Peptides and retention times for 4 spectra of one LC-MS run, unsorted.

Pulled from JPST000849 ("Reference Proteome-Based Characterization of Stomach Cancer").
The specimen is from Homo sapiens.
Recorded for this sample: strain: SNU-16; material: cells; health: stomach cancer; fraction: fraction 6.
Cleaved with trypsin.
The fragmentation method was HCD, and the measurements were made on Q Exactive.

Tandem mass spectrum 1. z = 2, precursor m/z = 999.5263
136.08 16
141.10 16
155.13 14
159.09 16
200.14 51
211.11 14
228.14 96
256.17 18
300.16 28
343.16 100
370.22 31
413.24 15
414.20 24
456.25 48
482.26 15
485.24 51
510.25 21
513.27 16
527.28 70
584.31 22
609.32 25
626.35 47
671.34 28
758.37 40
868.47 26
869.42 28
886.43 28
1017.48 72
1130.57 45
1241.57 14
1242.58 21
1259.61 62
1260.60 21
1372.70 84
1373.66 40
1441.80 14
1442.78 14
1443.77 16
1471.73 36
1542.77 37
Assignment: NLDLAVLELMQSSVDNTK(+8.01) [confident]
Marked peaks: 343.16 [b3]; 228.14 [b2]; 1372.70 [y12]; 1017.48 [y9]; 527.28 [b5]; 1259.61 [y11]; 485.24 [y4]; 200.14 [a2]; 456.25 [b4]; 626.35 [b6]; 1130.57 [y10]; 758.37 [y7]; 1542.77 [y14]; 1471.73 [y13]; 370.22 [y3]; 869.42 [y8-NH3]; 886.43 [y8]; 671.34 [y6]; 300.16 [int. DLA]; 868.47 [b8]; 609.32 [b6-NH3]; 584.31 [y5]; 510.25 [b5-NH3]; 1242.58 [y11-NH3]; 256.17 [y2]; 413.24 [int. LDLA]; 211.11 [b2-NH3]; 155.13 [y1]; 1241.57 [y11-H2O]
Eluted at 97.7 min

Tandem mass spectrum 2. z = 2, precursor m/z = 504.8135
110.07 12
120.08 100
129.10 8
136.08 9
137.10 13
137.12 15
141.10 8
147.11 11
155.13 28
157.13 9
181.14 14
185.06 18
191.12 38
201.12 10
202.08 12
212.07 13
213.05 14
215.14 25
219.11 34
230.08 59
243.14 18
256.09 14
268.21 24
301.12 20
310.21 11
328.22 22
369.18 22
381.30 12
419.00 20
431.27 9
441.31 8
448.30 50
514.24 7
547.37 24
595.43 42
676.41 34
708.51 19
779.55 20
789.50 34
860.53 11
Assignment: DNALTLLIK(+8.01) [confident]
Marked peaks: 230.08 [b2]; 595.43 [y5]; 155.13 [y1]; 268.21 [y2]; 328.22 [int. LTL]; 779.55 [y7]; 301.12 [b3]; 708.51 [y6]; 137.12 [y1-H2O]; 213.05 [b2-NH3]; 212.07 [b2-H2O]; 381.30 [y3]; 202.08 [a2]; 310.21 [int. LTL-H2O]; 441.31 [int. LTLL]
Eluted at 87.0 min

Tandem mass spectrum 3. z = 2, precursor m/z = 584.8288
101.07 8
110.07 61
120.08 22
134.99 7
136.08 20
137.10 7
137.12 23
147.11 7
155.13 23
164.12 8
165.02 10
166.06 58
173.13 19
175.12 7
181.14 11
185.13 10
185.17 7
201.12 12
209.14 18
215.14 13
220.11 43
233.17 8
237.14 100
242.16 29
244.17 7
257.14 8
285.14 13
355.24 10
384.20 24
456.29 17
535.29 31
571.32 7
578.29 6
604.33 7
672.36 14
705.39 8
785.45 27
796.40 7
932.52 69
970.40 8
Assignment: VHFITDTLSK(+8.01) [confident]
Marked peaks: 237.14 [b2]; 932.52 [y8]; 110.07 [imm. H]; 535.29 [y9 2+]; 242.16 [y2]; 785.45 [y7]; 384.20 [b3]; 155.13 [y1]; 137.12 [y1-H2O]; 120.08 [imm. F]; 173.13 [int. LS-CO]; 209.14 [a2]; 456.29 [y4]; 672.36 [y6]; 215.14 [int. IT]; 285.14 [int. HF]; 201.12 [int. LS]; 355.24 [y3]; 257.14 [int. HF-CO]; 796.40 [b7-H2O]; 571.32 [y5]
Eluted at 52.0 min

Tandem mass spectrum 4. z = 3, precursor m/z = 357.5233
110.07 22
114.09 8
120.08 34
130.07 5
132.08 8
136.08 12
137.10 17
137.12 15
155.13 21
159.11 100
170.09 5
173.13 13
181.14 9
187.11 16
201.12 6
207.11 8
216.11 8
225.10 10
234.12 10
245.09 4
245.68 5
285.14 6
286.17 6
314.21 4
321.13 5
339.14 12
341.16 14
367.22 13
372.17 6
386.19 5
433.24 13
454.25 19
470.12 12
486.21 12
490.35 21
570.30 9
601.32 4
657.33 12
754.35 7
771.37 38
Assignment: LSVNSHFMK(+8.01) [confident]
Marked peaks: 771.37 [y6]; 120.08 [imm. F]; 110.07 [imm. H]; 155.13 [y1]; 137.12 [y1-H2O]; 433.24 [y3]; 173.13 [a2]; 486.21 [int. NSHF]; 657.33 [y5]; 339.14 [int. NSH]; 570.30 [y4]; 754.35 [y6-NH3]; 286.17 [y2]; 201.12 [b2]; 372.17 [int. SHF]; 321.13 [int. NSH-H2O]; 386.19 [y6 2+]
Eluted at 38.0 min